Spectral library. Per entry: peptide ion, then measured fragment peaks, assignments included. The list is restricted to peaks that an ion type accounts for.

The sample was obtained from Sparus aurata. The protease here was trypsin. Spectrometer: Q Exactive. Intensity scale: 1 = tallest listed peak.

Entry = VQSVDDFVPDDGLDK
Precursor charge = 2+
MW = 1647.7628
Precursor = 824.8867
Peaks
120.080 / 0.380 [immonium F]
129.102 / 0.428 [y1-H2O]
130.086 / 0.144 [y1-NH3]
147.112 / 0.320 [y1]
211.107 / 0.176 [b2-NH3]
228.133 / 0.411 [b2]
262.138 / 0.071 [y2]
297.154 / 0.230 [b3-H2O]
298.138 / 0.068 [b3-NH3]
315.164 / 0.185 [b3]
432.243 / 0.197 [y4]
498.217 / 0.074 [int PDDGL]
613.244 / 0.143 [int PDDGLD]
759.346 / 1.000 [y7]
858.416 / 0.164 [y8]
1005.486 / 0.083 [y9]
1120.509 / 0.112 [y10]
1235.541 / 0.158 [y11]
1421.634 / 0.201 [y13]
Probability correct: 0.99

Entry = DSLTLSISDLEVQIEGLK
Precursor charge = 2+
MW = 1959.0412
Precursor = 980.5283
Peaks
147.113 / 0.218 [y1]
187.144 / 0.129 [int LT-CO]
197.128 / 0.243 [int LT-H2O]
203.066 / 0.114 [b2]
215.139 / 0.166 [int LT]
228.134 / 0.107 [int VQ]
288.156 / 0.117 [a3]
298.139 / 0.276 [b3-H2O]
316.150 / 0.199 [b3]
317.218 / 0.292 [y3]
399.187 / 0.652 [b4-H2O]
417.197 / 0.425 [b4]
446.260 / 0.289 [y4]
512.270 / 0.173 [b5-H2O]
530.280 / 0.153 [b5]
559.344 / 0.326 [y5]
599.301 / 0.110 [b6-H2O]
687.402 / 0.317 [y6]
786.470 / 0.394 [y7]
915.516 / 0.220 [y8]
1230.655 / 1.000 [y11]
1343.742 / 0.299 [y12]
1430.777 / 0.553 [y13]
1543.846 / 0.193 [y14]
Probability correct: 0.99

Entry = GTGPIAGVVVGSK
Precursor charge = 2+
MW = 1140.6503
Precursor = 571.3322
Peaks
84.081 / 0.325 [immonium K-NH3]
86.097 / 0.887 [immonium L/I]
127.086 / 0.217 [int GP-CO]
129.102 / 0.352 [y1-H2O]
130.086 / 0.142 [y1-NH3]
131.081 / 0.111 [a2]
141.065 / 0.125 [b2-H2O]
147.112 / 0.292 [y1]
155.081 / 0.506 [int GP]
159.076 / 0.097 [b2]
183.148 / 0.420 [int PI-CO]
198.086 / 0.143 [b3-H2O]
211.143 / 0.154 [int PI]
228.133 / 0.057 [int AGV]
234.143 / 0.083 [y2]
242.148 / 0.056 [int IAG]
256.164 / 0.088 [int GVV]
268.164 / 0.181 [int GPI]
282.179 / 0.055 [int PIA]
291.164 / 0.339 [y3]
327.201 / 0.085 [int AGVV]
339.200 / 0.085 [int GPIA]
390.232 / 0.283 [y4]
408.221 / 0.057 [b5-H2O]
463.785 / 0.228 [y10++]
479.259 / 0.079 [b6-H2O]
489.300 / 0.153 [y5]
588.369 / 0.062 [y6]
645.389 / 0.883 [y7]
716.425 / 1.000 [y8]
829.509 / 0.211 [y9]
926.560 / 0.071 [y10]
983.582 / 0.076 [y11]
Probability correct: 0.99